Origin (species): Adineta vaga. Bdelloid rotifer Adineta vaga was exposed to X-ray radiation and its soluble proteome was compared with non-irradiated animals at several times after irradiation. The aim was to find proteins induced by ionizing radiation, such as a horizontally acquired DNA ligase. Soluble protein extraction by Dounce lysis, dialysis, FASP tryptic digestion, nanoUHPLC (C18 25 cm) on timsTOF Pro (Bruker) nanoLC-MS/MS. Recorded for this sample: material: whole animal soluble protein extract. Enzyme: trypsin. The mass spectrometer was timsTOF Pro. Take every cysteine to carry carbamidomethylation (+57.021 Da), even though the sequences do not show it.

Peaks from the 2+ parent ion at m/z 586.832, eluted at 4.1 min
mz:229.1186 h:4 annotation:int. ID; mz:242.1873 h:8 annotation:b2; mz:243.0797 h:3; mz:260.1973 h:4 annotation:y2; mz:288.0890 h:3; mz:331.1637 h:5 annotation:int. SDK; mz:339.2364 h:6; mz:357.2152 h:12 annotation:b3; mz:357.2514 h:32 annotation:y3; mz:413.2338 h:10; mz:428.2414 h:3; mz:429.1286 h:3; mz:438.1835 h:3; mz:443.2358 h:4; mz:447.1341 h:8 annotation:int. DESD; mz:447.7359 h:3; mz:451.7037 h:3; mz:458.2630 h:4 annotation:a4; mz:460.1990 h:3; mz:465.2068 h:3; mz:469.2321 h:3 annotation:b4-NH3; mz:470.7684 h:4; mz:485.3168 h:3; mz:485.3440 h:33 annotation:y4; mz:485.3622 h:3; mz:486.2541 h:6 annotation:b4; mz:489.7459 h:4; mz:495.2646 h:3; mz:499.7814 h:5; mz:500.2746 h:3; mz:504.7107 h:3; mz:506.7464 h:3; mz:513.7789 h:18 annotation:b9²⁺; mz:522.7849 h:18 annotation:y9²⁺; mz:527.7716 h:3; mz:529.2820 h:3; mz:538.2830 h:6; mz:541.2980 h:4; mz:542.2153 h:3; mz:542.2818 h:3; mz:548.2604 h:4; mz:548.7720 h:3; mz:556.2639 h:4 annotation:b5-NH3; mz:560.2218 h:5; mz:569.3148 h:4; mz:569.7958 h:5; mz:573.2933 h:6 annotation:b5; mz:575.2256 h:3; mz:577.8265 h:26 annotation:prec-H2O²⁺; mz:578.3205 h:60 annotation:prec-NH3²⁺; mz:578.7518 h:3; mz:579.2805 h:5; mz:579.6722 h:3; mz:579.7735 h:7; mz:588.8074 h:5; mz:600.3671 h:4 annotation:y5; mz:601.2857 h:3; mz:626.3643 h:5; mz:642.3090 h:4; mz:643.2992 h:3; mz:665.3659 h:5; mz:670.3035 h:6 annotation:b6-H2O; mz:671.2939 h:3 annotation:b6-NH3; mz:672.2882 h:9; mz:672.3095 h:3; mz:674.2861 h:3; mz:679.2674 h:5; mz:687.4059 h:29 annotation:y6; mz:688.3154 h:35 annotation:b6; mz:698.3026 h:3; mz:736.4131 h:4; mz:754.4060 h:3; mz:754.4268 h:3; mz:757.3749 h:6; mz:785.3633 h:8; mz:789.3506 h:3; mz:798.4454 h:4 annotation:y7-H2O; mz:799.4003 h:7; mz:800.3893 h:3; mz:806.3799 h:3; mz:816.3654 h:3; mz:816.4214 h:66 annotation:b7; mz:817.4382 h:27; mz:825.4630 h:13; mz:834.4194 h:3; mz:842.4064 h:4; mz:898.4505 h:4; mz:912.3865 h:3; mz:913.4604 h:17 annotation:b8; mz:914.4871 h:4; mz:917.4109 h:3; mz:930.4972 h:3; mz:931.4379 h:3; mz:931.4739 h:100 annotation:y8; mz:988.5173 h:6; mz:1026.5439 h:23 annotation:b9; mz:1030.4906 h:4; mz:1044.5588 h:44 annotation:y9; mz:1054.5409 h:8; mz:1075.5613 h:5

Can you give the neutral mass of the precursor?
1171.649 Da, found by subtracting 1.00728 from the m/z and multiplying the difference by 2.

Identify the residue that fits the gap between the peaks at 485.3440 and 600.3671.
A residue mass of 115.0269, that of aspartate (D), matches the observed gap of 115.0231.

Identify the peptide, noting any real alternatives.
KIDESDKPLK (almost certain, 99%)

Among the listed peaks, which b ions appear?
b2, b3, b4, b5, b6, b7, b8 and b9.

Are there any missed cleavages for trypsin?
1, on the C-terminal side of K1.

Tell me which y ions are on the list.
y2, y3, y4, y5, y6, y8 and y9.